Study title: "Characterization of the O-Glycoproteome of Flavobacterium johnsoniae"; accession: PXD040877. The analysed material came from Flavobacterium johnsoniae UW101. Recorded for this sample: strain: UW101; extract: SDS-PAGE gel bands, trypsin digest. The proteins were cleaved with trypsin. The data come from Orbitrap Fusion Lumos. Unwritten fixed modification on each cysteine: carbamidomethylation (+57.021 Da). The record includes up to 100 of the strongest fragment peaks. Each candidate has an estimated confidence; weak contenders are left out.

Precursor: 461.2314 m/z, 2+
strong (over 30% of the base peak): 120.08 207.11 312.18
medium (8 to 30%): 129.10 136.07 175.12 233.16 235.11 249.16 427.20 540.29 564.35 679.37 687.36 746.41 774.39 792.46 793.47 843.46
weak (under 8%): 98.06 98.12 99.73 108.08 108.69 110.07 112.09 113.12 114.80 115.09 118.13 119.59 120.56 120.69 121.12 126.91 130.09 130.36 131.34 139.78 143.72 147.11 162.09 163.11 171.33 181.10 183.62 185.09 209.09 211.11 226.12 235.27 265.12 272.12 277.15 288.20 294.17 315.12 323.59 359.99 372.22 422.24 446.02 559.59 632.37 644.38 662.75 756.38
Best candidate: FSFLDHR
Confidence: very strong
Modified residues: none; Chemical formula: C43H60N12O11; Calculated mass: 920.4505 Da; Matched intensity: 54%; Backbone bonds with an ion: 6 of 6; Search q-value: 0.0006; Source protein: Translocation and assembly module TamB C-terminal domain-containing protein (Fjoh_4592, A5FB26); Location: 181-187; Species: Flavobacterium johnsoniae; Precursor neutral mass: 920.448 Da
Identified fragments:
- Imm-H, 110.07
- Imm-R-NH3, 112.09
- Imm-F, 120.08
- y1, 175.12
- a2, 207.11
- b2, 235.11
- y2-H2O, 294.17
- y2, 312.18
- y3, 427.20
- y4, 540.29
- y5, 687.36
- y6-H2O, 756.38
- y6, 774.39